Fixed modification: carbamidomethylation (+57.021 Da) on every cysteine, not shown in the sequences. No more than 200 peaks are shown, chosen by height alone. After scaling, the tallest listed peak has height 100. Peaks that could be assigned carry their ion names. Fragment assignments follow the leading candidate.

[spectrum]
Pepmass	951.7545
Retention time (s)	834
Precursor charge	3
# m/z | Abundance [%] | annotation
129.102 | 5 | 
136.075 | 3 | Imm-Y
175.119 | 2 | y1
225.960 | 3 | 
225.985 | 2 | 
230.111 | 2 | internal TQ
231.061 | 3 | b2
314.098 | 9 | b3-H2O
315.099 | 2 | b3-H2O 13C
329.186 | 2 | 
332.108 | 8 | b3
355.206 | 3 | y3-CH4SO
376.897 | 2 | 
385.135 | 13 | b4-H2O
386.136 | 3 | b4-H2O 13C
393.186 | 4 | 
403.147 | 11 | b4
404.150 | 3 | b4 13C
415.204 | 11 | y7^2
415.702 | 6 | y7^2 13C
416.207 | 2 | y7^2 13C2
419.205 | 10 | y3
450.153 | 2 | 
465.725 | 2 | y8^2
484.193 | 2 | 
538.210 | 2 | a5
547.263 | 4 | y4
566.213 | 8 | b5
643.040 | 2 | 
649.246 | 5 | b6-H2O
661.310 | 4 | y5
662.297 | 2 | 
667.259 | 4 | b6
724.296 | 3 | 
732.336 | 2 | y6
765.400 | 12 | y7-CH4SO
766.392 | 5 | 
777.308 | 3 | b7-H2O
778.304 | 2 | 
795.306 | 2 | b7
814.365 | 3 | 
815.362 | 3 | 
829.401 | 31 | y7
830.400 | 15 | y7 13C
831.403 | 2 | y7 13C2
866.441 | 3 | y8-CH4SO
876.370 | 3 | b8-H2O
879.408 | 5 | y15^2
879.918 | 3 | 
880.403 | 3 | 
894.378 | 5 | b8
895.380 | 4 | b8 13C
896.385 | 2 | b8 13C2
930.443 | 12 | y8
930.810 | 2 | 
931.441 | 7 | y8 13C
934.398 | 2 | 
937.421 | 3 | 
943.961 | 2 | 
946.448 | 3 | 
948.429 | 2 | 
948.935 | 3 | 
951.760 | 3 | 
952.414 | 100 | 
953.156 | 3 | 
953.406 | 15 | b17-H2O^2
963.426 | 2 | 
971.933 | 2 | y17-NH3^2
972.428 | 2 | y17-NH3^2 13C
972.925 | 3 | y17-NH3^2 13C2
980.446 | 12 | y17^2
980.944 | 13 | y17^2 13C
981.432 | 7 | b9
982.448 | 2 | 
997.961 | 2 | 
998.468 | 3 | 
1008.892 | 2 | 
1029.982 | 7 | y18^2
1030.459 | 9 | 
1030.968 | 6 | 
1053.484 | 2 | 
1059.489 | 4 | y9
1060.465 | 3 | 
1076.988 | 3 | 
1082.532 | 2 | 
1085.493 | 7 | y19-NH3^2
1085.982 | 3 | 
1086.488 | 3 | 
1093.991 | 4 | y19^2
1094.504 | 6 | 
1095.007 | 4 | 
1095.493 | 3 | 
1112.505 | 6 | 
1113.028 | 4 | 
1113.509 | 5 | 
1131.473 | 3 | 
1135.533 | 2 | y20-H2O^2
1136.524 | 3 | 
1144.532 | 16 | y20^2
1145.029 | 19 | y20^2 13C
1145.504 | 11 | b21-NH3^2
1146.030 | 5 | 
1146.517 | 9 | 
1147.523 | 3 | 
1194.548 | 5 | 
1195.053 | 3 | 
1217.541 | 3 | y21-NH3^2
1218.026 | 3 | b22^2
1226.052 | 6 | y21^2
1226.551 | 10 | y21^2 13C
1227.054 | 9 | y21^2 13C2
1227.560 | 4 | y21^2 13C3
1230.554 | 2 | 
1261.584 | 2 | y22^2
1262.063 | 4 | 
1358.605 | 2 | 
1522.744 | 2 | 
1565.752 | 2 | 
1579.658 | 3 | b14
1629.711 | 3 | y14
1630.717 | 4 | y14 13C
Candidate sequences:
1) DDTAYTQVSDKPEEQSETPANQPM[Oxidation]R, near certain
Formula: C116H181N33O49S | Theoretical neutral mass: 2852.2407 Da | Error: +0.4 ppm | Bond coverage: 19 of 24 | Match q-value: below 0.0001

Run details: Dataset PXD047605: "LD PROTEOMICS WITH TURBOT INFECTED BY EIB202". Sample origin: Scophthalmus maximus. Sample conditions: material: liver lipid droplets; time: 48 hours post-injection; treatment: PBS injection (control). Protein digestion was performed with trypsin. For these measurements the instrument was Q Exactive HF and fragmentation was done by HCD.